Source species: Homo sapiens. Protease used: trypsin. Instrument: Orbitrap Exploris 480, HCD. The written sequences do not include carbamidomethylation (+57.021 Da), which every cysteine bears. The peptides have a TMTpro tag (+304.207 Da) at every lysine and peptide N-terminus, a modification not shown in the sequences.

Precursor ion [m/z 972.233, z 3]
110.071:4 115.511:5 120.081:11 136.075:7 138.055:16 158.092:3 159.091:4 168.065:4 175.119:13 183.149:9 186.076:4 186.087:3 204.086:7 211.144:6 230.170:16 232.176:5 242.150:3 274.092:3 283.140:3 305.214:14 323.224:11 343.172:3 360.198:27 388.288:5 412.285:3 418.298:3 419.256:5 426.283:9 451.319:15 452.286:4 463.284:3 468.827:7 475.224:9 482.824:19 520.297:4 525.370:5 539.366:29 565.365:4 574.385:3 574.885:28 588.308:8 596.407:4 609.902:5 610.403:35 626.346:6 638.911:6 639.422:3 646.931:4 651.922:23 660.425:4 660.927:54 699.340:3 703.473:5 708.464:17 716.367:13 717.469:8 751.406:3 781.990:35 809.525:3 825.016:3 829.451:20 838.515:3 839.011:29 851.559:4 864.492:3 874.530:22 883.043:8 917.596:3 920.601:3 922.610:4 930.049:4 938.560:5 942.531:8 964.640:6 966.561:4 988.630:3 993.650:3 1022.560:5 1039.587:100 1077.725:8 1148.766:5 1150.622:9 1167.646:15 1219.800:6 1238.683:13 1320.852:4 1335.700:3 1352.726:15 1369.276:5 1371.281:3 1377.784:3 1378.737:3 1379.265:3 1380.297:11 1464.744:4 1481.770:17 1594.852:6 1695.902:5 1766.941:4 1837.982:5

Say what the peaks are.
y1-17 = 158.092, y1 = 175.119, internal PI-28 = 183.149, internal NA = 186.087, internal PI = 211.144, internal LQ = 242.150, whole tag = 305.214, y3-17 = 343.172, y3 = 360.198, b1 = 419.256, b2^2+ = 426.283, internal QPIL = 452.286, y4 = 475.224, b3^2+ = 482.824, y9^2+ = 520.297, b4^2+ = 539.366, b5^2+ = 574.885, y5 = 588.308, b6^2+ = 610.403, b7-18^2+ = 651.922, b7^2+ = 660.927, y6-17 = 699.340, b8-18^2+ = 708.464, y6 = 716.367, b8^2+ = 717.469, b9^2+ = 781.990, y7 = 829.451, b10^2+ = 839.011, b2 = 851.559, b11^2+ = 874.530, b12-17^2+ = 930.049, b12^2+ = 938.560, y8 = 942.531, b3 = 964.640, precursor-17^3+ = 966.561, y9-17 = 1022.560, y9 = 1039.587, b4 = 1077.725, b5 = 1148.766, y10-17 = 1150.622, y10 = 1167.646, b6 = 1219.800, y11 = 1238.683, b7 = 1320.852, y12-17 = 1335.700, y12 = 1352.726, y13-17 = 1464.744, y13 = 1481.770, y14 = 1594.852, y15 = 1695.902, y16 = 1766.941, y17 = 1837.982

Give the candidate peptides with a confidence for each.
NKIIAATIENAQPILQIDNAR [99%]